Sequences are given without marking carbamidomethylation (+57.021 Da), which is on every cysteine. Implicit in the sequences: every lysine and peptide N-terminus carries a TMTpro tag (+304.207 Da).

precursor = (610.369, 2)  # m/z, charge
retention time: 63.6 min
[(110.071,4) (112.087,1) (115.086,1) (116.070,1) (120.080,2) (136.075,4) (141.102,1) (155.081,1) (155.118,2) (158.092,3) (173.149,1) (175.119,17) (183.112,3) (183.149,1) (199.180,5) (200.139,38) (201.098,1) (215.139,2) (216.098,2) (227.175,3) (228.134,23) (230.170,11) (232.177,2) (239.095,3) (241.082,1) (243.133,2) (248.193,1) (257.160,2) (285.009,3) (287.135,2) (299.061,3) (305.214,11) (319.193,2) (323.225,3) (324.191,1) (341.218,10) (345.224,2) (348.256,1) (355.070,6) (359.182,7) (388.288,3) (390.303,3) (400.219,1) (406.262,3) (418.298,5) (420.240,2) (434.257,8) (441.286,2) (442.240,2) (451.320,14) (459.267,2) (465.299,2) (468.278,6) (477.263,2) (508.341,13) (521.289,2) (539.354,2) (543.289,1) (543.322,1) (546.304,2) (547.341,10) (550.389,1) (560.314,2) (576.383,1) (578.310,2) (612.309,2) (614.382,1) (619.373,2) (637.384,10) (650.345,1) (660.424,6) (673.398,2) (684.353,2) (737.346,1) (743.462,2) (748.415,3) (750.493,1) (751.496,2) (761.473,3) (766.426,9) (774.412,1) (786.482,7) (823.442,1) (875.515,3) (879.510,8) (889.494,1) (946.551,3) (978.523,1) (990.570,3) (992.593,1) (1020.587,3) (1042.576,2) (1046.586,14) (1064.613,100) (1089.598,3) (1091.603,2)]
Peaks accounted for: y(1)+ +R 175.119 | y(3)+ +AV 345.224 | y(4)+ +N 459.267 | y(5)+ +T 560.314 | y(6)+ +I 673.398 | y(7)+ +I 786.482 | b(1)+ +E 434.257 | b(2)+ +I 547.341 | b(3)+ +I 660.424 | b(4)+ +T 761.473 | b(5)+ +N 875.515 | b(6)+ +A 946.551 | y(1)-NH3+ 158.092 | y(2)-NH3+ 257.160 | y(4)-NH3+ 442.240 | y(5)-NH3+ 543.289 | b(4)-H2O+ 743.462 | a(1)+ 406.262 | Imm-R-NH3 112.087 | cleaved tag 305.214
Best hit: EIITNAVR - secure
PTMs: only the fixed ones
Formula: C47[13C]7H95N13[15N]2O16
Monoisotopic mass: 1218.7257 Da
Share of listed intensity explained: 18%
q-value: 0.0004
Source protein: Ribonucleoside-diphosphate reductase subunit M2 (Rrm2, P11157)
Protein's organism: Mus musculus
Order not shown by the fragments: none

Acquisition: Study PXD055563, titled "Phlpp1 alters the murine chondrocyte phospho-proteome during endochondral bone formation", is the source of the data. Sample from Mus musculus. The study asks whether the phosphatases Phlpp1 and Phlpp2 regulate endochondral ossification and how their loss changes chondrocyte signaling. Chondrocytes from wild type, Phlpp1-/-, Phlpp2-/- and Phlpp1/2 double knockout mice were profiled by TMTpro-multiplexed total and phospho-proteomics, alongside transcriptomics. Experimental condition: material: chondrocytes; extract: total protein (unenriched); fraction: 04. Protease for the digest: trypsin. Instrument of acquisition: Orbitrap Fusion Lumos.